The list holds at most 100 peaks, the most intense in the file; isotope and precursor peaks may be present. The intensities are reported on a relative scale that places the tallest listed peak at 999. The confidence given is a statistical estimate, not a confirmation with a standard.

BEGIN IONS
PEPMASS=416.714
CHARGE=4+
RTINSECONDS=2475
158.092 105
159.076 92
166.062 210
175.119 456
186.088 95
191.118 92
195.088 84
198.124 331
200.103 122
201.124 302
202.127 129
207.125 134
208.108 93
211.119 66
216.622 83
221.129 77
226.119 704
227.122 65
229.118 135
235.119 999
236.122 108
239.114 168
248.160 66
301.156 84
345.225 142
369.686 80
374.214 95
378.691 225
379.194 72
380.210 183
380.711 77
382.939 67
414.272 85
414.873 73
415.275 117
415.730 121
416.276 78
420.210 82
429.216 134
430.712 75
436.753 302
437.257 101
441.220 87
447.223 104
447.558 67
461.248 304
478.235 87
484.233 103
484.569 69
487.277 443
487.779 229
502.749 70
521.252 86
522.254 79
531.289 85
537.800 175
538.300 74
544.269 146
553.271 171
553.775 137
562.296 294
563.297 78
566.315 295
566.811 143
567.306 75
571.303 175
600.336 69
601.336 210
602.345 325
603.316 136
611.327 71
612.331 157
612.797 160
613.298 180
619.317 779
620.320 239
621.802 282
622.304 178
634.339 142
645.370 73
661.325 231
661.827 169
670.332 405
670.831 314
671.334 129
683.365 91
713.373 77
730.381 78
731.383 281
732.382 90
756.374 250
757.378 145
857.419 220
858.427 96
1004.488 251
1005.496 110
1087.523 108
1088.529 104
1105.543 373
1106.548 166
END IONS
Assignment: VPQPHTFTHGTSAQR - confident
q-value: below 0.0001
Identified fragments:
158.092  y1-NH3
175.119  y1
301.156  y6-H2O^2
369.686  y7-H2O^2
374.214  y3
378.691  y7^2
379.194  y7^2 13C
414.873  y11^3
420.210  y8-H2O^2
429.216  y8^2
447.223  y12^3
447.558  y12^3 13C
461.248  y4
502.749  y9^2
544.269  y10-H2O^2
553.271  y10^2
553.775  y10^2 13C
562.296  y5
563.297  y5 13C
612.797  y11-H2O^2
613.298  y11-NH3^2
619.317  y6
620.320  y6 13C
621.802  y11^2
622.304  y11^2 13C
661.325  y12-H2O^2
661.827  y12-H2O^2 13C
670.332  y12^2
670.831  y12^2 13C
671.334  y12^2 13C2
756.374  y7
757.378  y7 13C
857.419  y8
858.427  y8 13C
1004.488  y9
1005.496  y9 13C
1087.523  y10-H2O
1088.529  y10-H2O 13C
1105.543  y10
1106.548  y10 13C

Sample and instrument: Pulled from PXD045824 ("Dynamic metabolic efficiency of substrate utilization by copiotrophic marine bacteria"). Species in the dataset: Alteromonas macleodii and Ruegeria pomeroyi DSS-3. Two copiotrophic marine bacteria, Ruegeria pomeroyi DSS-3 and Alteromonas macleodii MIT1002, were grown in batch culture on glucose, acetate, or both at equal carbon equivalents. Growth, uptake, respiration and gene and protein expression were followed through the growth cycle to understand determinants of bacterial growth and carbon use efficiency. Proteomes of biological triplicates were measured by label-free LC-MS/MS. The sample: strain: DSS-3; material: cells; medium: acetate. Digestion: trypsin. MS/MS acquired on Orbitrap Fusion.